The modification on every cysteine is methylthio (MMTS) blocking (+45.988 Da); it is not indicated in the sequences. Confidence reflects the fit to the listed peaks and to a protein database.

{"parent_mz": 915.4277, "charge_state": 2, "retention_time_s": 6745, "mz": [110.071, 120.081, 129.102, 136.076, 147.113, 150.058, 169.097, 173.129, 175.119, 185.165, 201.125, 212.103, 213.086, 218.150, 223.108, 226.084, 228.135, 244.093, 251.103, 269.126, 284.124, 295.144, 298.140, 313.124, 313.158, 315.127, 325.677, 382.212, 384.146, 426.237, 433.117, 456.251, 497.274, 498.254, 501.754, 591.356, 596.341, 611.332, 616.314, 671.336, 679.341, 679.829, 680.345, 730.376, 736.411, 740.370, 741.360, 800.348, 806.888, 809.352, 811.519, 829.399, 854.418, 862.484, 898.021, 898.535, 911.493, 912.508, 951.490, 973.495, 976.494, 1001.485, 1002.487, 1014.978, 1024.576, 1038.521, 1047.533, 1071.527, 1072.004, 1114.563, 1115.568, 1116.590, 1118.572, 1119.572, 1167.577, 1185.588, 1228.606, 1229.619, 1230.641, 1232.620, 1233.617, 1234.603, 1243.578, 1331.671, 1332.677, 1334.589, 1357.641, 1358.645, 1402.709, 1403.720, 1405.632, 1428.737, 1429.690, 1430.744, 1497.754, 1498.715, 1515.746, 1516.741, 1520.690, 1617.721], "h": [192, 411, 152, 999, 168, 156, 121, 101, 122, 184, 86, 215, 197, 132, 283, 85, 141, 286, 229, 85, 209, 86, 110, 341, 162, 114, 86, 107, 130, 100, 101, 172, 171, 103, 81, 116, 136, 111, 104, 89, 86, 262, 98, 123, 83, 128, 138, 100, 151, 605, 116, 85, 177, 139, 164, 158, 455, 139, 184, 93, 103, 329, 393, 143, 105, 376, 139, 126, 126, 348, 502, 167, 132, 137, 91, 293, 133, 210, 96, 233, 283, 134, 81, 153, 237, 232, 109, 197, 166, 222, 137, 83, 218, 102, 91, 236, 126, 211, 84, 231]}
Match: LVPDACFSSQDLSVFR - 90%
Precursor mass error: -4.3 ppm; Residues whose order the peaks leave open: L1-V2, P3-D4, S9-Q10, D11-F15
Matched peaks: y1+ at 175.12; y6+ at 736.41; y8+ at 951.49; y9+ at 1038.52; y10+ at 1185.59; y11+ at 1334.59; y12+ at 1405.63; y14+ at 1617.72; y14++ at 809.35; y10-H2O+ at 1167.58; y14-H2O++ at 800.35; a2+ at 185.17; imm(F) at 120.08

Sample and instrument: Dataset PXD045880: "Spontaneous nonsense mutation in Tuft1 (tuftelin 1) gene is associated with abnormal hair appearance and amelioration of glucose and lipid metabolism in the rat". The biological material was derived from Rattus norvegicus. Sample conditions: strain: BXH6 recombinant inbred; material: liver; genotype: Tuft1 nonsense mutant. Proteins were proteolysed with trypsin. Instrument: Orbitrap Exploris 480, HCD.